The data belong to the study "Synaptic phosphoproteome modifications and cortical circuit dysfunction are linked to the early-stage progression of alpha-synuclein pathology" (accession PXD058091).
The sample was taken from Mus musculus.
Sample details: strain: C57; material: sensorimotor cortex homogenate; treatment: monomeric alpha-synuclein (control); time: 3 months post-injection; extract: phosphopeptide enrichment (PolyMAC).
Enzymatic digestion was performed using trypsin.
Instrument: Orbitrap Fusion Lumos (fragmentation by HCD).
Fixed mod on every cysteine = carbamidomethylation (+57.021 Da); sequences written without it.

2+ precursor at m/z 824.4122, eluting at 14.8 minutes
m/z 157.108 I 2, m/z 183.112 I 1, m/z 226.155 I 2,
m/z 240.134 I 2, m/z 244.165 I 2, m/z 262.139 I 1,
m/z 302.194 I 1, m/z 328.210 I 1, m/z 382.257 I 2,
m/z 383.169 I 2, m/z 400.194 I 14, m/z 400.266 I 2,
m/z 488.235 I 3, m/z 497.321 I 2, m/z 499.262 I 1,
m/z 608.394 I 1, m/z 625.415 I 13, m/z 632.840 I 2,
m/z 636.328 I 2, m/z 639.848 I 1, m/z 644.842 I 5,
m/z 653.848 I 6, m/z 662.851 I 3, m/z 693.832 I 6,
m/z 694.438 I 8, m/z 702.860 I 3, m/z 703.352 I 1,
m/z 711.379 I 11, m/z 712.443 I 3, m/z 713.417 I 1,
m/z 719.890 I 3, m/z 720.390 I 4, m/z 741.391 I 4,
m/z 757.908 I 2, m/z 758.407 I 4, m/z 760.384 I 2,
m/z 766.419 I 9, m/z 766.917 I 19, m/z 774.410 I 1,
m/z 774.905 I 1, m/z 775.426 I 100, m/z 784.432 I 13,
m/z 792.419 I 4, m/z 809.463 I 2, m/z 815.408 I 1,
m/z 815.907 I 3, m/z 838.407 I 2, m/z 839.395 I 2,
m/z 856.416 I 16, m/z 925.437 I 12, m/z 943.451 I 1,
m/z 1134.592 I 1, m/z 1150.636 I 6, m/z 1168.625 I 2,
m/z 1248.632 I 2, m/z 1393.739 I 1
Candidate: RAGDVLEDS[+79.9663]PKRPK
Confidence: strong
Calculated monoisotopic mass: 1646.8141 Da | Precursor error: -2.6 ppm | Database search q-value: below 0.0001 | Taxon: Mus musculus | Measured neutral mass: 1646.810 Da | Order taken from the database: R1-D4, L6-E7, P10-K11, P13-K14
Interpreted peaks:
226.155 y2-18
244.165 y2
382.257 y3-18
383.169 b4-17
400.194 b4
400.266 y3
499.262 b5
608.394 y5-17
625.415 y5
653.848 b12-98^2
693.832 b12-18^2
694.438 y6-98
741.391 b7
774.410 y6-18
775.426 p-98^2
792.419 y6
809.463 y7-98
815.408 p-18^2
815.907 p-17^2
838.407 b8-18
839.395 b8-17
856.416 b8
925.437 b9-98
1248.632 y10
1393.739 y13-98